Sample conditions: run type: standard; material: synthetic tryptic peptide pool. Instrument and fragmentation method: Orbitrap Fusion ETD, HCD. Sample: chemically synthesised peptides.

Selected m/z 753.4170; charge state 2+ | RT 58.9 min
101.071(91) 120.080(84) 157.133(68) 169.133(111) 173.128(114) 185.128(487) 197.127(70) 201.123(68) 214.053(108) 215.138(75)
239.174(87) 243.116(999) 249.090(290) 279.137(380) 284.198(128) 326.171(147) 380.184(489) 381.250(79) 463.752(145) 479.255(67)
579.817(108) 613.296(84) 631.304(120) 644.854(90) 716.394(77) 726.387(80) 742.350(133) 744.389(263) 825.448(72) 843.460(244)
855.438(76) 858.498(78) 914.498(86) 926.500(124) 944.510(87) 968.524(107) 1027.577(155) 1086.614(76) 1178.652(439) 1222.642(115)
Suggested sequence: LAVPVEGTFLVTM(+15.99)L
Probability correct: 99%
Mods: oxidation on M13 | Chemical formula: C70H116N14O20S | Error: -1.1 ppm | Intensity explained: 37% | Bonds covered: 7 of 13 | Precursor neutral mass: 1504.819 Da | Order not fixed by the main ion series: L1-A2, V5-F9, M13-L14
Matched peaks:
101.071(91)(unknown) 120.080(84)(imm. F) 157.133(68)(a2) 169.133(111)(unknown) 173.128(114)(unknown) 185.128(487)(b2) 197.127(70)(unknown) 201.123(68)(unknown) 214.053(108)(unknown) 215.138(75)(y2-CH4SO)
239.174(87)(unknown) 243.116(999)(unknown) 249.090(290)(unknown) 279.137(380)(y2) 284.198(128)(b3) 326.171(147)(internal PVE) 380.184(489)(y3) 381.250(79)(b4) 463.752(145)(unknown) 479.255(67)(y4)
579.817(108)(unknown) 613.296(84)(unknown) 631.304(120)(internal PVEGTF) 644.854(90)(unknown) 716.394(77)(unknown) 726.387(80)(unknown) 742.350(133)(unknown) 744.389(263)(unknown) 825.448(72)(unknown) 843.460(244)(unknown)
855.438(76)(unknown) 858.498(78)(unknown) 914.498(86)(b9) 926.500(124)(unknown) 944.510(87)(unknown) 968.524(107)(unknown) 1027.577(155)(b10) 1086.614(76)(unknown) 1178.652(439)(unknown) 1222.642(115)(y11)